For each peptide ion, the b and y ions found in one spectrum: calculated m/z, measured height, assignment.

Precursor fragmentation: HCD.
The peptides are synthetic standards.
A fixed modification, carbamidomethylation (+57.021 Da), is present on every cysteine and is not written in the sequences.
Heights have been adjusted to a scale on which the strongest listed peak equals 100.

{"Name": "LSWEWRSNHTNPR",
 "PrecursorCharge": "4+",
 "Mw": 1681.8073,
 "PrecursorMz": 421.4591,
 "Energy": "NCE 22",
 "x": [175.119, 201.123, 244.135, 272.172, 312.664, 386.215, 389.864, 399.525, 413.202, 432.878, 433.207, 487.262, 491.252, 494.904, 523.915, 584.292, 598.783, 624.321, 648.813, 649.307, 741.853, 1059.501],
 "ab": [1, 6, 1, 1, 1, 2, 4, 1, 1, 3, 2, 4, 1, 49, 100, 10, 1, 1, 19, 11, 1, 1],
 "annotation": ["y1", "b2", "y4^2", "y2", "y5^2", "y3", "y9^3", "b9^3", "y7^2", "y10^3", "b10^3", "y4", "y8^2", "y11^3", "y12^3", "y9^2", "b9^2", "y5", "y10^2", "b10^2", "y11^2", "b8"]}

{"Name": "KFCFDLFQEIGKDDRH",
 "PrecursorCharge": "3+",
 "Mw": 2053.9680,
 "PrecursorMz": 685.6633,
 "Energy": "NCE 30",
 "x": [156.077, 276.171, 312.178, 335.667, 349.652, 364.178, 406.194, 420.720, 427.205, 436.201, 479.728, 485.241, 542.232, 543.758, 549.270, 583.270, 608.279, 622.805, 670.327, 679.347, 698.297, 727.348, 736.860, 810.394, 811.381, 814.893, 840.432, 872.406, 890.410, 950.457, 958.449, 963.944, 969.475, 1086.508, 1097.533, 1215.550, 1244.602, 1328.634],
 "ab": [42, 17, 25, 9, 1, 30, 3, 29, 40, 10, 7, 8, 29, 7, 10, 5, 10, 11, 17, 21, 20, 100, 14, 22, 46, 10, 32, 6, 55, 6, 26, 47, 23, 10, 10, 13, 4, 1],
 "annotation": ["y1", "b2", "y2", "y5^2", "b5^2", "y6^2", "b6^2", "y7^2", "y3", "b3", "b7^2", "y8^2", "y4", "b8^2", "y9^2", "b4", "b9^2", "y10^2", "y5", "y11^2", "b5", "y6", "y12^2", "y13^2", "b6", "b13^2", "y7", "b14^2", "y14^2", "b15^2", "b7", "y15^2", "y8", "b8", "y9", "b9", "y10", "b10"]}

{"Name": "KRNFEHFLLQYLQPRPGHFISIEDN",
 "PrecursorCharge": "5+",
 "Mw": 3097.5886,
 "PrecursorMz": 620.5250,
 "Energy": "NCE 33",
 "x": [133.061, 248.088, 285.203, 338.182, 358.194, 377.130, 395.889, 406.712, 438.575, 480.246, 492.930, 530.624, 536.788, 573.311, 593.330, 657.359, 657.695, 675.357, 691.347, 709.053, 738.891, 754.740, 795.433, 803.762, 812.416, 841.457, 859.462, 870.468, 959.485, 986.039, 1063.076, 1072.569, 1131.606, 1185.653],
 "ab": [100, 25, 1, 1, 1, 1, 1, 40, 2, 63, 1, 1, 58, 1, 37, 34, 2, 6, 2, 8, 22, 66, 14, 11, 6, 3, 13, 4, 1, 1, 2, 1, 5, 1],
 "annotation": ["y1", "y2", "b2", "b5^2", "b8^3", "y3", "b9^3", "b6^2", "b10^3", "b7^2", "b11^3", "b12^3", "b8^2", "b13^3", "b9^2", "b10^2", "b15^3", "b5", "y12^2", "b17^3", "b11^2", "b18^3", "b12^2", "b19^3", "b6", "b20^3", "b13^2", "b21^3", "b7", "b15^2", "b17^2", "b8", "b18^2", "b9"]}